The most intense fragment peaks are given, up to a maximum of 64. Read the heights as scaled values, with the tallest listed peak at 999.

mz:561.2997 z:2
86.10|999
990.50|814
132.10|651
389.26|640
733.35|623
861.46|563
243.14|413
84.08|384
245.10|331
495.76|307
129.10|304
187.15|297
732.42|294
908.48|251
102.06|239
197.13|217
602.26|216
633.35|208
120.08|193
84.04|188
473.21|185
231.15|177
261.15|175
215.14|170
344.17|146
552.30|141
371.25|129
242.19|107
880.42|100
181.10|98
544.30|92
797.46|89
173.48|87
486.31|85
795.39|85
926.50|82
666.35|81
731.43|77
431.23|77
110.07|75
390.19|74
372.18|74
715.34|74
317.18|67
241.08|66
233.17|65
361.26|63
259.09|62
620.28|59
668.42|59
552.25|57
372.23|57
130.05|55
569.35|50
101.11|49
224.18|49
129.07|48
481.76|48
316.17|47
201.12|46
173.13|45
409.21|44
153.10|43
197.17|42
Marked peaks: y1 +I 132.10 | y2 +E 261.15 | y3 +E 390.19 | y6 +PM[+15.9949]V 733.35 | y7 +F 880.42 | b2 +KL 242.19 | b3 +F 389.26 | b4 +P 486.31 | b5 +M[+15.9949] 633.35 | b5(2+) 317.18 | b6 +V 732.42 | b7 +E 861.46 | b7(2+) 431.23 | b8 +E 990.50 | b8(2+) 495.76 | y2-18 243.14 | y3-18 372.18 | y6-18 715.34 | b2-18 224.18 | b3-18 371.25 | b3-17 372.23 | b5-64 569.35 | b6-64 668.42 | b7-64 797.46 | b8-64 926.50 | a1 101.11 | a3 361.26 | parent-18(2+) 552.30 | int EE-18 241.08 | int PM[+15.9949] 245.10 | int EE 259.09 | int PM[+15.9949]V 344.17 | int PM[+15.9949]VE 473.21 | int PM[+15.9949]VEE 602.26 | immonium E-18 84.04 | immonium K-17 84.08 | immonium L/I 86.10 | immonium E 102.06 | immonium F 120.08
Candidate sequences:
1. KLFPM[+15.9949]VEEI	99%
Elemental formula: C52H84N10O15S; Share of listed intensity explained: 78%; Bond coverage: 7 of 8; Source protein: High affinity cGMP-specific 3',5'-cyclic phosphodiesterase 9A (PDE9A, O76083); Protein positions: 530-538; Organism: Homo sapiens; Observed mass: 1120.585 Da; Residues the ladder does not order: K1-L2

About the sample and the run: Sample: Homo sapiens. Was there a digestion step? No, the peptides were measured without protease treatment. Peptides were fragmented with HCD and the spectra were recorded on Orbitrap Fusion.